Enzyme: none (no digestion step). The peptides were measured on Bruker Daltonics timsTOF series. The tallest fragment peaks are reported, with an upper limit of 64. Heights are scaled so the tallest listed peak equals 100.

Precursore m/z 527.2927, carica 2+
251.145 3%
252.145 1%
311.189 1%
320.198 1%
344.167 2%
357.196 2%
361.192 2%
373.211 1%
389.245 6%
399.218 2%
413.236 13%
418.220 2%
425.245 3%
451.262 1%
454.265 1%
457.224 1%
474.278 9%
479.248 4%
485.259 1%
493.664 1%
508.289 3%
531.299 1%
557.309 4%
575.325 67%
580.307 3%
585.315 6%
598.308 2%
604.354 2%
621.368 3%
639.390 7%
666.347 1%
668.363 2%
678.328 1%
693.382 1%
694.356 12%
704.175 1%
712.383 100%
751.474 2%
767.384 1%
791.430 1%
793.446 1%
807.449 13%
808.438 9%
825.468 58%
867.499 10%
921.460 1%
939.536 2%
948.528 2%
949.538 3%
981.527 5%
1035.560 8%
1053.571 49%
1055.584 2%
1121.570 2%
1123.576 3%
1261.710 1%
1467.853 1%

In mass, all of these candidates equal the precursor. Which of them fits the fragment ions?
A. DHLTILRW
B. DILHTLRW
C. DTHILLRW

DILHTLRW, listed as B. Count the b and y ions that match: 5 for A, 10 for B and 5 for C.

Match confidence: 99%
Ion assignments: 361.192 y2; 474.278 y3; 575.325 y4; 712.383 y5; 825.468 y6; 413.236 y6^2; 479.248 b4; 580.307 b5; 693.382 b6; 425.245 b7^2; 344.167 y2-17; 557.309 y4-18; 694.356 y5-18; 807.449 y6-18; 808.438 y6-17; 451.262 a4; 1053.571 p; 251.145 internal-LH; 508.289 internal-HTLR; 252.145 internal-LH M+1